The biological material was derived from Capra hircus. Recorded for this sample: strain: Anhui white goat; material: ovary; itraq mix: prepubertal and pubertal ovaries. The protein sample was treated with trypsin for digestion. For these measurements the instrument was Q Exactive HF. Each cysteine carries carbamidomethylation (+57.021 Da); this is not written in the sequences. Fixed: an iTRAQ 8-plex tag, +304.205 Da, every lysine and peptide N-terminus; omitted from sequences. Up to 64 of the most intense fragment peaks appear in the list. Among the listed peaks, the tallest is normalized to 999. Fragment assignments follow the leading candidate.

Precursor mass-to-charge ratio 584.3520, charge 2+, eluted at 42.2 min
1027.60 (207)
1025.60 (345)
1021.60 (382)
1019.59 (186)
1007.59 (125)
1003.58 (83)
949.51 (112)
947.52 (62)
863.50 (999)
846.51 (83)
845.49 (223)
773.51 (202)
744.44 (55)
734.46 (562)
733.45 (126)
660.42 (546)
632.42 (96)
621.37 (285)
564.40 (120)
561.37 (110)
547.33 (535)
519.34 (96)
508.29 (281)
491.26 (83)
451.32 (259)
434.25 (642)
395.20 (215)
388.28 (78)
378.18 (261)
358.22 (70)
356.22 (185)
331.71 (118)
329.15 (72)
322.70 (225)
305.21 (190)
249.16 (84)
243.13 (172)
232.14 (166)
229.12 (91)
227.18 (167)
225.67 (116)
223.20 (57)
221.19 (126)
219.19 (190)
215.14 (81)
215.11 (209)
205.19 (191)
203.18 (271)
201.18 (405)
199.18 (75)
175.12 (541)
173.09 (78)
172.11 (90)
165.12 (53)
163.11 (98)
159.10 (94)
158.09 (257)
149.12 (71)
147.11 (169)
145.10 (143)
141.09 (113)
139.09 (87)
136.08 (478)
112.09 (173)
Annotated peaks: 434.25 b1+, 734.46 y6+, 660.42 b3+, 175.12 y1+, 547.33 b2+, 136.08 imm Y, 621.37 y5+, 508.29 y4+, 378.18 y3-NH3+, 158.09 y1-NH3+, 395.20 y3+, 215.11 y2-NH3+, 773.51 b4+, 112.09 imm R-NH3, 227.18 LL internal, 232.14 y2+, 519.34 a2+, 632.42 a3+, 491.26 y4-NH3+, 199.18 LL-CO internal
Matches: {"ELLLYGR": "confident, 99%"}
PTMs: only the fixed ones
Cleavages seen: 6 of 6
Order taken from the database: none